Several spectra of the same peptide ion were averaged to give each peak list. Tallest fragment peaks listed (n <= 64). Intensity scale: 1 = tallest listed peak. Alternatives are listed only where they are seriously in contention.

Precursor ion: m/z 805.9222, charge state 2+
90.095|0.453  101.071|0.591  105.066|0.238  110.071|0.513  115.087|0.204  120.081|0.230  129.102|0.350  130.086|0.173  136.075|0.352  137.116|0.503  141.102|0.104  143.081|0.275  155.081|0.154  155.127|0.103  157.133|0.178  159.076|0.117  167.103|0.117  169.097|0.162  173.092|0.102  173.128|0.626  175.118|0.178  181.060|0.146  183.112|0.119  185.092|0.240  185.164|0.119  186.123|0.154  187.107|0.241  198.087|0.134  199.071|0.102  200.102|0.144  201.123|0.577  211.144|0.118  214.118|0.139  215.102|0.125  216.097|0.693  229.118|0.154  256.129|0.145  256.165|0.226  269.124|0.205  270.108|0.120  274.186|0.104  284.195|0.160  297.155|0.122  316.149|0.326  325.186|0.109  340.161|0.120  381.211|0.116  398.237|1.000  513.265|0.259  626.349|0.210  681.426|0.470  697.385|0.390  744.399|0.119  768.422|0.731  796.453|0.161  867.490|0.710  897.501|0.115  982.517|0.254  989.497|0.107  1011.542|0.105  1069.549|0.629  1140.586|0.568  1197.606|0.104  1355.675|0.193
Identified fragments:
398.24: y3
768.42: y7
867.49: y8
1069.55: y10
101.07: imm Q
1140.59: y11
697.39: y6
143.08: b2
513.27: y4
982.52: y9
256.17: b3
626.35: y5
115.09: a2
1355.68: y13
284.20: y2
381.21: y3-NH3
325.19: b4-H2O
Best candidate: AAISQASDVAALDNVR(+10), 0.99
Modified residues: a heavy SILAC label on R16
Monoisotopic mass: 1609.8299 Da
Intensity explained: 39%
Cleavages seen: 12 of 15
Protein: Phenylalanine--tRNA ligase alpha subunit (pheS, P08312)
Protein positions: 13-28
Order taken from the database: S4-Q5, V15-R16

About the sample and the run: This one is from Escherichia coli. MS2 fragmentation method: HCD.